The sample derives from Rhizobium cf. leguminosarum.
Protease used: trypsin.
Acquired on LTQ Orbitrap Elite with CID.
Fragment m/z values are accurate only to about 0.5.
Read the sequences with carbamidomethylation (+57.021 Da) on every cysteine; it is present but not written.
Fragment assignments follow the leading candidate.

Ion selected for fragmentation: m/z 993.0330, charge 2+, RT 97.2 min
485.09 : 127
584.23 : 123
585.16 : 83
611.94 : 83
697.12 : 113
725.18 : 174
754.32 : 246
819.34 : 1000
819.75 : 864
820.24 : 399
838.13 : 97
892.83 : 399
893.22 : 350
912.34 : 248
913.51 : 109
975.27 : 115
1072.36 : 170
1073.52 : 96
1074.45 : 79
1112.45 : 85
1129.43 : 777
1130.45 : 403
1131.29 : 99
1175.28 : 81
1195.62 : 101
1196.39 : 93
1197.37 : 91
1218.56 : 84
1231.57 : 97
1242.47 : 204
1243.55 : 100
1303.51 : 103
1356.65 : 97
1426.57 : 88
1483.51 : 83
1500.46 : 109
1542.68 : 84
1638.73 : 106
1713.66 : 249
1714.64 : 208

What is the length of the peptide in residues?
The peptide has 20 residues.

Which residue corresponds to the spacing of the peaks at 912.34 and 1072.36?
The spacing comes out at 160.02. That corresponds to cysteine (C) with carbamidomethylation, residue mass 160.03.

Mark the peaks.
| m/z | ion |
|---|---|
| 485.09 | y4 |
| 584.23 | y5 |
| 697.12 | y6 |
| 725.18 | b8-H2O |
| 754.32 | y7 |
| 819.34 | y17^2 |
| 892.83 | y18^2 |
| 912.34 | y9 |
| 913.51 | y9 13C |
| 1072.36 | y10 |
| 1073.52 | y10 13C |
| 1112.45 | y11-NH3 |
| 1129.43 | y11 |
| 1130.45 | y11 13C |
| 1231.57 | b13 |
| 1242.47 | y12 |
| 1243.55 | y12 13C |
| 1426.57 | y14 |
| 1483.51 | y15 |
| 1713.66 | b18 |
| 1714.64 | b18 13C |

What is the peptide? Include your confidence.
LSFPGGALIGCSAGLVNVPR, secure

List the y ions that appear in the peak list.
y4, y5, y6, y7, y9, y10, y11, y12, y14, y15, y17 and y18.

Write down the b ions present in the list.
b13 and b18.